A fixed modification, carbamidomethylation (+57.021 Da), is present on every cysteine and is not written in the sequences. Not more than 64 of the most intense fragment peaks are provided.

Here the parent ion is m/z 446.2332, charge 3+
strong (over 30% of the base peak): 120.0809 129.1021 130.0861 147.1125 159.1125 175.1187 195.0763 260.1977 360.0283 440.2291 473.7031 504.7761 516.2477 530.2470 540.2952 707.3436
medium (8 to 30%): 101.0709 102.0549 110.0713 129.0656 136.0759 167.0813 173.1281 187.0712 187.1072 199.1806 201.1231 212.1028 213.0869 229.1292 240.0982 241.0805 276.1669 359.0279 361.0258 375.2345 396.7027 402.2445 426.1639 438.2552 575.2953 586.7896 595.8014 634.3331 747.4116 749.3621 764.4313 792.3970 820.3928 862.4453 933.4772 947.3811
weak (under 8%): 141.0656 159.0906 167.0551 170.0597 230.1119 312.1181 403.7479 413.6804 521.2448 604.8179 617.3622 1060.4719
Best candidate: QEADSYRNILK 0.99
Mods: none | Bonds covered: 6 of 10 | Order not shown by the fragments: D4-S5, Y6-I9
Marked peaks: 147.1125 y1; 260.1977 y2; 403.7479 y6 2+; 504.7761 y8 2+; 540.2952 y9 2+; 604.8179 y10 2+; 595.8014 b10 2+; 129.1021 y1-H2O; 130.0861 y1-NH3; 438.2552 y7-H2O 2+; 240.0982 b2-H2O; 241.0805 b2-NH3; 312.1181 b3-NH3; 426.1639 b4-H2O; 947.3811 b8-NH3; 473.7031 b8-H2O 2+; 1060.4719 b9-NH3; 530.2470 b9-H2O 2+; 586.7896 b10-H2O 2+; 101.0709 a1; 230.1119 a2; 440.2291 precursor-H2O 3+; 187.0712 int. AD; 521.2448 int. SYRN; 102.0549 E immonium; 136.0759 Y immonium

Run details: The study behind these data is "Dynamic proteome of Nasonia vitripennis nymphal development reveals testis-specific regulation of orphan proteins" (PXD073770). The sample originates from Nasonia vitripennis. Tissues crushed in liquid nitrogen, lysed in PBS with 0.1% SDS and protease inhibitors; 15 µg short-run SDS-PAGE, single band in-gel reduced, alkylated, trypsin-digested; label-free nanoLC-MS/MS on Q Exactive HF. Enzymatic digestion was performed using trypsin. Instrument used: Q Exactive HF.